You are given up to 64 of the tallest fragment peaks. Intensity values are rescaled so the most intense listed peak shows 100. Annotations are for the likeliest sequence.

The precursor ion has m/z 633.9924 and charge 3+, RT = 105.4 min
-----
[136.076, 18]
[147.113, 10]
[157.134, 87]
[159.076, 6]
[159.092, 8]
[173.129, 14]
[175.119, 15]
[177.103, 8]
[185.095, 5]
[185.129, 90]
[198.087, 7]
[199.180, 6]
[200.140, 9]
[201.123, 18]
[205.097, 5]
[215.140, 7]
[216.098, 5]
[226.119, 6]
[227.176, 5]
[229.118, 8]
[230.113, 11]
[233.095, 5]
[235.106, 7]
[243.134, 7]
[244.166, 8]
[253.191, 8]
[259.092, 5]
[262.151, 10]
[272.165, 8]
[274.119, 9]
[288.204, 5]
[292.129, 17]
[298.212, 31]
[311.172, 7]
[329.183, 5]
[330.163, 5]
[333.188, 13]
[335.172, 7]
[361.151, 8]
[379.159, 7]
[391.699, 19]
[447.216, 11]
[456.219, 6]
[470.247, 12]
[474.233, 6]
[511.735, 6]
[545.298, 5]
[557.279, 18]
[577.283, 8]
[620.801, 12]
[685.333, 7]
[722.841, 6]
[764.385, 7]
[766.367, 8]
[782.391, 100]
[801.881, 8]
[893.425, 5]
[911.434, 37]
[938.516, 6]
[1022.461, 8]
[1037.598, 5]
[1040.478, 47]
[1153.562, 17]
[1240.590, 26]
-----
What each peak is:
175.119	y1+
262.151	y2+
333.188	y3+
470.247	y4+
557.279	y5+
685.333	y6+
782.391	y7+
391.699	y7++
911.434	y8+
456.219	y8++
1040.478	y9+
1153.562	y10+
577.283	y10++
1240.590	y11+
620.801	y11++
722.841	y13++
766.367	y14++
801.881	y15++
185.129	b2+
298.212	b3+
764.385	y7-H2O+
893.425	y8-H2O+
447.216	y8-H2O++
1022.461	y9-H2O+
511.735	y9-H2O++
157.134	a2+
159.076	int AS
173.129	int SL-CO
177.103	int GF-CO
198.087	int QS-H2O
199.180	int LL-CO
201.123	int SL
205.097	int GF
215.140	int LE-CO
216.098	int QS
226.119	int PQ
227.176	int LL
235.106	int FS
243.134	int LE
259.092	int EE
274.119	int SGF-H2O
292.129	int SGF
329.183	int LASG
330.163	int SLE
379.159	int SGFS
Likeliest peptide: ALLASGFSLEEPQSHASR [confident]
Modified residues: none | Chemical formula: C82H130N24O28 | Calculated mass: 1898.9486 Da | Protein: Heat shock protein 90 (hsp-90, Q18688) | Neutral mass: 1898.955 Da | Termini: one end was not made by the enzyme | Residues the ladder does not order: A1-L2, G6-F7

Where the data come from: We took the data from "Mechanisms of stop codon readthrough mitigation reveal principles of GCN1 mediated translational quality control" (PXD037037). Species listed for the study: Caenorhabditis elegans and Homo sapiens. For digestion, trypsin was used. Recorded with HCD fragmentation (instrument: Q Exactive HF).